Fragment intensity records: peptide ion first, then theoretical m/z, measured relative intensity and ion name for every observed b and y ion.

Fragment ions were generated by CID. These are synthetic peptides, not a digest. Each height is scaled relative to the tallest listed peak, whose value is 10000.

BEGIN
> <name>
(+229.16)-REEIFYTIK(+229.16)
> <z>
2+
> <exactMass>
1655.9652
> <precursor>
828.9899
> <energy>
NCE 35
mz	rel. int.	Ion
376.276	10000	y1
377.239	900	y4^2
379.224	200	b4^2
386.271	2500	b1
489.360	3101	y2
515.314	2400	b2
534.290	200	b6^2
584.814	1500	b7^2
590.407	4399	y3
641.356	400	b8^2
644.357	6299	b3
753.471	3999	y4
757.441	2300	b4
900.539	3701	y5
904.509	1700	b5
1013.623	6899	y6
1067.572	3000	b6
1142.666	2600	y7
1168.620	2200	b7
1271.708	4500	y8
1281.704	7002	b8
END

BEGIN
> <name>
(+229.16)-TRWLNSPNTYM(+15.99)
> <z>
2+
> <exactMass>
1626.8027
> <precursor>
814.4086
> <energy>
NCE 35
mz	rel. int.	Ion
329.117	286	y2
487.319	286	b2
494.282	286	b6^2
542.809	286	b7^2
599.830	1428	b8^2
641.260	2000	y5
649.303	857	y10^2
650.354	3999	b9^2
673.398	571	b3
728.292	571	y6
731.886	10000	b10^2
786.482	2571	b4
900.525	1428	b5
987.557	1428	b6
1198.653	571	b8
1299.701	571	b9
1462.764	571	b10
END

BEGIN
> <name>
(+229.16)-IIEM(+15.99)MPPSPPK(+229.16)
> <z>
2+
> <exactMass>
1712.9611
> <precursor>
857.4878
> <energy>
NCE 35
mz	rel. int.	Ion
343.254	900	b1
376.276	10000	y1
426.263	300	y6^2
456.338	900	b2
473.328	1200	y2
570.381	6699	y3
585.381	2100	b3
629.822	200	y9^2
657.413	4700	y4
732.416	3000	b4
754.466	1400	y5
851.519	300	y6
863.457	1400	b5
960.510	500	b6
982.559	1100	y7
1129.595	500	y8
1144.594	2400	b8
1241.647	100	b9
1258.637	400	y9
1371.721	400	y10
END

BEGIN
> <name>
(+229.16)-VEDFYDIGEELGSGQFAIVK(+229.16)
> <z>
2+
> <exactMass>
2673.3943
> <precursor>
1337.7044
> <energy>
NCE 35
mz	rel. int.	Ion
376.276	300	y1
458.281	500	b2
475.344	1400	y2
573.308	3601	b3
588.428	900	y3
659.465	1000	y4
720.377	900	b4
806.534	900	y5
883.440	1300	b5
934.592	300	y6
978.020	100	y16^2
991.614	1300	y7
998.467	10000	b6
1078.646	700	y8
1109.068	100	y18^2
1111.551	2900	b7
1135.667	2400	y9
1168.572	800	b8
1173.589	200	y19^2
1248.751	1600	y10
1297.615	1801	b9
1377.794	1100	y11
1426.658	1899	b10
1506.837	400	y12
1539.742	1899	b11
1563.858	3000	y13
1596.763	600	b12
1676.942	4099	y14
1683.795	500	b13
1740.817	100	b14
1791.969	900	y15
1868.875	400	b15
1955.032	300	y16
END

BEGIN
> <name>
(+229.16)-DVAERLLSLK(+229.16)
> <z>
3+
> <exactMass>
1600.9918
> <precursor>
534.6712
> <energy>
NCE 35
mz	rel. int.	Ion
345.197	6206	b1
376.276	10000	y1
400.727	4138	b5^2
401.784	2069	y5^2
444.266	2069	b2
457.269	3447	b6^2
479.834	8276	y6^2
489.360	9312	y2
513.811	6895	b7^2
515.303	5171	b3
544.355	690	y7^2
557.327	1379	b8^2
576.392	6553	y3
579.874	1379	y8^2
613.869	1379	b9^2
629.408	7241	y9^2
644.345	4827	b4
689.476	3103	y4
802.560	2413	y5
913.530	1724	b6
END

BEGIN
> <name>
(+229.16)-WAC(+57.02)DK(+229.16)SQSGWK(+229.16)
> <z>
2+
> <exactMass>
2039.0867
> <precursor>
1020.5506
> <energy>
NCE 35
mz	rel. int.	Ion
376.276	1700	y1
416.250	1200	b1
417.737	200	y5^2
487.287	1000	b2
562.355	1000	y2
619.377	1899	y3
639.882	9600	y7^2
647.317	500	b3
667.850	300	b7^2
697.396	200	y8^2
706.409	1899	y4
711.366	300	b8^2
739.877	200	b9^2
762.344	10000	b4
777.411	800	y9^2
812.930	2200	y10^2
832.916	1801	b10^2
834.467	1100	y5
921.499	2000	y6
1119.602	1200	b5
1206.634	1000	b6
1278.757	9902	y7
1334.693	1500	b7
1393.784	1100	y8
1421.725	1100	b8
1478.746	800	b9
1553.815	2000	y9
1624.852	2300	y10
1664.826	2100	b10
END

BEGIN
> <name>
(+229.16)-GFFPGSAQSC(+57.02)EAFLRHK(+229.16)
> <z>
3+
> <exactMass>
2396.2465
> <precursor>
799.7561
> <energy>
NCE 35
mz	rel. int.	Ion
376.276	2222	y1
434.260	2222	b2
500.816	2222	y6^2
513.335	2222	y2
581.328	4443	b3
669.436	1111	y3
735.403	1111	b5
752.898	1111	y10^2
782.520	1111	y4
788.417	4443	y11^2
908.970	10000	y14^2
942.967	2222	b15^2
982.504	2222	y15^2
1011.496	2222	b16^2
END

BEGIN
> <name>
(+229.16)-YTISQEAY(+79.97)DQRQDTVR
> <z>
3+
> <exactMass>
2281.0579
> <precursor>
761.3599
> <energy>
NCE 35
mz	rel. int.	Ion
274.187	200	y2
375.235	4399	y3
387.714	400	y6^2
393.234	800	b1
451.744	7500	y7^2
490.262	700	y4
494.281	1000	b2
509.257	600	y8^2
607.365	1899	b3
618.321	1300	y5
630.772	300	y9^2
666.291	2300	y10^2
694.397	1000	b4
730.812	500	y11^2
794.841	200	y12^2
822.456	1100	b5
832.880	1500	b11^2
838.357	900	y13^2
894.899	500	y14^2
896.909	1300	b12^2
902.480	400	y7
945.423	3000	y15^2
951.498	2500	b6
954.422	10000	b13^2
1004.946	500	b14^2
1022.536	1100	b7
1054.480	1400	b15^2
1260.537	200	y9
1265.565	500	b8
1331.574	100	y10
1380.592	3701	b9
1508.651	200	b10
END